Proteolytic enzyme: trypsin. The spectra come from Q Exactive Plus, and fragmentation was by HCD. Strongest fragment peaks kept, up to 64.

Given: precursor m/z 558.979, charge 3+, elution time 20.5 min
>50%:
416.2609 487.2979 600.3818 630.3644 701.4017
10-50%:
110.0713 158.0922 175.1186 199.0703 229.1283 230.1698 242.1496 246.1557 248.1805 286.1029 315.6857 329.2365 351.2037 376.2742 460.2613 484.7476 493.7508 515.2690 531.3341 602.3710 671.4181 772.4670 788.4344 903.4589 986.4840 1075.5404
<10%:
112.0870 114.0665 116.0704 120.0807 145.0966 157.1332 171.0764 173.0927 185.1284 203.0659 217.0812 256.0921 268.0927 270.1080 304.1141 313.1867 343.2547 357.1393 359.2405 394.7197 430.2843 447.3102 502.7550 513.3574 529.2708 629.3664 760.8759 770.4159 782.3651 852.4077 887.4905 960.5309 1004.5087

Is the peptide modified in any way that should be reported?
Yes, it is modified: a TMT 6/10/11-plex tag on the N-terminus.

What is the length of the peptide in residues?
Length: 15 residues.

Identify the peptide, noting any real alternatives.
1) [TMT6plex]-VTEAASDTALAGIAR - 99%

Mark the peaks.
Imm-R-NH3	112.0870
int TA-CO	145.0966
int AL-CO	157.1332
y1-NH3+	158.0922
int TA	173.0927
y1+	175.1186
int AL	185.1284
int DT-H2O	199.0703
int SD	203.0659
int DT	217.0812
y2-NH3+	229.1283
whole tag	230.1698
int LAG	242.1496
y2+	246.1557
int SDT-H2O	286.1029
int SDT	304.1141
int ALAG	313.1867
b1+	329.2365
y3+	359.2405
y4+	416.2609
b2+	430.2843
y5+	487.2979
a3+	531.3341
y6+	600.3818
a4+	602.3710
b4+	630.3644
y7+	671.4181
b5+	701.4017
b6-H2O+	770.4159
y8+	772.4670
b6+	788.4344
y9+	887.4905
b7+	903.4589
b8+	1004.5087
b9+	1075.5404

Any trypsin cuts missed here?
None were missed.

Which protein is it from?
Cadmium-translocating P-type ATPase (cadA, A0A5P6NBL5), residues 311 to 325 (shared; other genes: 1).